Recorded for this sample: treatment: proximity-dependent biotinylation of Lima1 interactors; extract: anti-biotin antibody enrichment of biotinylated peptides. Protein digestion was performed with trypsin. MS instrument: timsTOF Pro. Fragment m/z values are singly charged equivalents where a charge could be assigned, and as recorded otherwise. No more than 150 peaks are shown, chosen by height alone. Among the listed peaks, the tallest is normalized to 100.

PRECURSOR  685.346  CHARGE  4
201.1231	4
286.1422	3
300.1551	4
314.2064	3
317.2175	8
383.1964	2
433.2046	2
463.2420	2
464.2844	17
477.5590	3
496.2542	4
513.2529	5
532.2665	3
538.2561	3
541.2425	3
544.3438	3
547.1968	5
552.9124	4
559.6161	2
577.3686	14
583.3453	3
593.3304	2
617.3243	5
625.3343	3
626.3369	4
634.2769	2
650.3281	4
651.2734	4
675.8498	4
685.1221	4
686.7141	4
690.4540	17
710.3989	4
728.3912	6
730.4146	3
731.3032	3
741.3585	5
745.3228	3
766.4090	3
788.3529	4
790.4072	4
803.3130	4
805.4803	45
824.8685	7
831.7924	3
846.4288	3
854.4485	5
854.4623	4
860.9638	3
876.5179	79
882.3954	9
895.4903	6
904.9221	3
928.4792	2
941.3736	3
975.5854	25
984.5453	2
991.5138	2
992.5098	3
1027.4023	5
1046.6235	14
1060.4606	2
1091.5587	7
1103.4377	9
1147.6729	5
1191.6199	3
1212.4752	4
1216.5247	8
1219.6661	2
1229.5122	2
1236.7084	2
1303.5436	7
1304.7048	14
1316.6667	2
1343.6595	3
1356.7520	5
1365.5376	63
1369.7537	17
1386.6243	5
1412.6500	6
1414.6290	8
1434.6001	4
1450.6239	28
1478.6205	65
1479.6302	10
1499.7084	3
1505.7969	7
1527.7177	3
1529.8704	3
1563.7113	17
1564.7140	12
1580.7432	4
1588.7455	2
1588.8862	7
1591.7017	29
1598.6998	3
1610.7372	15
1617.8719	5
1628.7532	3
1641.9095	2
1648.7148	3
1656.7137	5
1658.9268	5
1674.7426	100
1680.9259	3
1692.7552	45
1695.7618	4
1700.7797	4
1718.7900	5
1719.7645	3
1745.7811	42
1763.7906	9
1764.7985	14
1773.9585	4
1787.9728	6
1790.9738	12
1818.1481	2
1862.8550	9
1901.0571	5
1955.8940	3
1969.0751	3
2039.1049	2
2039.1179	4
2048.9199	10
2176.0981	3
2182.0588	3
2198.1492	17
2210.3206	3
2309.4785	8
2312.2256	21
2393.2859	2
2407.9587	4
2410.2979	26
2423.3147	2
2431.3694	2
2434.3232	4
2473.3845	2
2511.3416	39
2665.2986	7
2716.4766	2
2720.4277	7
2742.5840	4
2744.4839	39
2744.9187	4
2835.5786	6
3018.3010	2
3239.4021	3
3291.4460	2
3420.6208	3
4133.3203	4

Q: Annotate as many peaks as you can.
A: 317.2175 (y3) | 464.2844 (y4) | 577.3686 (y5) | 690.4540 (y6) | 805.4803 (y7) | 876.5179 (y8) | 975.5854 (y9) | 1046.6235 (y10) | 1147.6729 (y11) | 547.1968 (b4) | 803.3130 (b6) | 1027.4023 (b8) | 1212.4752 (b10) | 1365.5376 (b11) | 1478.6205 (b12) | 1591.7017 (b13) | 1692.7552 (b14) | 1763.7906 (b15) | 882.3954 (b15²⁺) | 1862.8550 (b16) | 2048.9199 (b18) | 1414.6290 (b12-CH4SO) | 731.3032 (b12-NH3²⁺) | 1628.7532 (b14-CH4SO) | 1674.7426 (b14-H2O) | 1745.7811 (b15-H2O) | 1450.6239 (a12) | 1563.7113 (a13) | 300.1551 (internal-ADL) | 1479.6302 (b12 M+1) | 1564.7140 (a13 M+1) | 1764.7985 (b15 M+1)

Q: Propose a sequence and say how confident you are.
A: {"FDHM(ox)QQHSGQH(ox)LITAVADLLFGLK": "very likely"}

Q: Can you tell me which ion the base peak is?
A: m/z 1674.7426 corresponds to b14-H2O, i.e. the first 14 residues (FDHMQQHSGQHLIT), charge 1+ after loss of water.

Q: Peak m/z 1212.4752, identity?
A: Assignment for m/z 1212.4752: b10, i.e. the first 10 residues (FDHMQQHSGQ), charge 1+.

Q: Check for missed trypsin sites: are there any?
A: Count: 0.

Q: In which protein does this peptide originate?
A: Alanyl-tRNA editing protein Aarsd1 (Aarsd1, Q3THG9), residues 103 to 126 (shared; other genes: 1).